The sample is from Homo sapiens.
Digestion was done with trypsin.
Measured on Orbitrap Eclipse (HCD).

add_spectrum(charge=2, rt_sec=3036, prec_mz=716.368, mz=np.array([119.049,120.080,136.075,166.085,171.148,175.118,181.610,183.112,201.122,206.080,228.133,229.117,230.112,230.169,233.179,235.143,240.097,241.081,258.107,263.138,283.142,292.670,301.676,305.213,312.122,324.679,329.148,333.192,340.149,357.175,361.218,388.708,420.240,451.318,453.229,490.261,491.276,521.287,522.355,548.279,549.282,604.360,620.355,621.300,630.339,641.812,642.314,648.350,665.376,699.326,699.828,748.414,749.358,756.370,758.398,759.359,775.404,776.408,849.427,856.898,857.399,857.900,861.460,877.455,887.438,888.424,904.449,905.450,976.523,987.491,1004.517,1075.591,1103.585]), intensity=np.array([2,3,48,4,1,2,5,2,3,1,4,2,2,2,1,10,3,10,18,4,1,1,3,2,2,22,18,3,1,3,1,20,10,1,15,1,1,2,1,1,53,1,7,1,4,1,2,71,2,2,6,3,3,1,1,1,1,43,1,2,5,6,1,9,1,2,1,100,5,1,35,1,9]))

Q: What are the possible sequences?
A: [TMTpro]-DEVQEVVYF
Probability correct: 0.99

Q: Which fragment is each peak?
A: 120.080 = imm F, 136.075 = imm Y, 166.085 = y1, 201.122 = int EV-CO, 228.133 = int VQ, 229.117 = int EV, 230.112 = int QE-CO, 235.143 = int VY-CO, 240.097 = int QE-H2O, 258.107 = int QE, 263.138 = int VY, 305.213 = tag ion, 329.148 = y2, 357.175 = int EVQ, 420.240 = b1, 521.287 = a2, 549.282 = b2, 620.355 = a3, 630.339 = b3-H2O, 648.350 = b3, 748.414 = a4, 758.398 = b4-H2O, 776.408 = b4, 877.455 = a5, 887.438 = b5-H2O, 888.424 = b5-NH3, 905.450 = b5, 976.523 = a6, 987.491 = b6-NH3, 1004.517 = b6, 1075.591 = a7, 1103.585 = b7

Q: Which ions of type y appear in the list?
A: y1 and y2.

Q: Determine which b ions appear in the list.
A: b1, b2, b3, b4, b5, b6 and b7.

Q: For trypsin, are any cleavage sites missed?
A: No, none.